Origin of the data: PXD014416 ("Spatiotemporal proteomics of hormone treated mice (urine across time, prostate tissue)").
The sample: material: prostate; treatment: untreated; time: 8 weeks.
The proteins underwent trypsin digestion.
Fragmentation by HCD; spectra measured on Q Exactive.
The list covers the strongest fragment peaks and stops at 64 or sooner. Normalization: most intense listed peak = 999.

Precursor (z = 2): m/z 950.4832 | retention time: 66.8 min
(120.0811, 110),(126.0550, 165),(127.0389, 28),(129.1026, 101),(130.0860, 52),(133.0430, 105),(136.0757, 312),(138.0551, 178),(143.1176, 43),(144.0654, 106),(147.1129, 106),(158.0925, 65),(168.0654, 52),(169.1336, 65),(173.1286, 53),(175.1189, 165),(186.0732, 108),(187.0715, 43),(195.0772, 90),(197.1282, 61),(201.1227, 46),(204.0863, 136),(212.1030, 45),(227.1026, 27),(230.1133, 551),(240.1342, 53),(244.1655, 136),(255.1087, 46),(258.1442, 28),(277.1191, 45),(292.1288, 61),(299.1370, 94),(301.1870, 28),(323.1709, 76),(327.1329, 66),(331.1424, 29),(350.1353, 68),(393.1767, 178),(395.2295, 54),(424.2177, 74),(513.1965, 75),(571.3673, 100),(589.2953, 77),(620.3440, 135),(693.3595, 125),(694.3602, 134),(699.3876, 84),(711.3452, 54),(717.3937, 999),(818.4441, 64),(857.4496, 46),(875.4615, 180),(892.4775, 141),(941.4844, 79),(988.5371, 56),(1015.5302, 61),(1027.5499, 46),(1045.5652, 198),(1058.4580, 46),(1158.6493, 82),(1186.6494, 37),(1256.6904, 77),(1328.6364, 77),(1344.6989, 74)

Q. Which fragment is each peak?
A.
mz,ion
120.0811,imm F
129.1026,y(1)-H2O
130.0860,y(1)-NH3
136.0757,imm Y
147.1129,y(1)
187.0715,internal GE
212.1030,b(2)-H2O
230.1133,b(2)
292.1288,internal QY
299.1370,internal YY-CO
323.1709,internal PPQ
327.1329,internal YY
350.1353,internal YGE
393.1767,b(3)
395.2295,y(3)
424.2177,internal TPPQ
513.1965,internal YYGE
620.3440,y(5)
699.3876,y(6)-H2O
717.3937,y(6)
818.4441,y(7)
857.4496,y(8)-H2O
875.4615,y(8)
988.5371,y(9)
1027.5499,y(10)-H2O
1045.5652,y(10)
1158.6493,y(11)

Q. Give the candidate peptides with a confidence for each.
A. TQYYGEIGIGTPPQTFK (99%)

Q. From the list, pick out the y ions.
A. y1, y3, y5, y6, y7, y8, y9, y10 and y11.

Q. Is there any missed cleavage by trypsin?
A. Zero missed sites.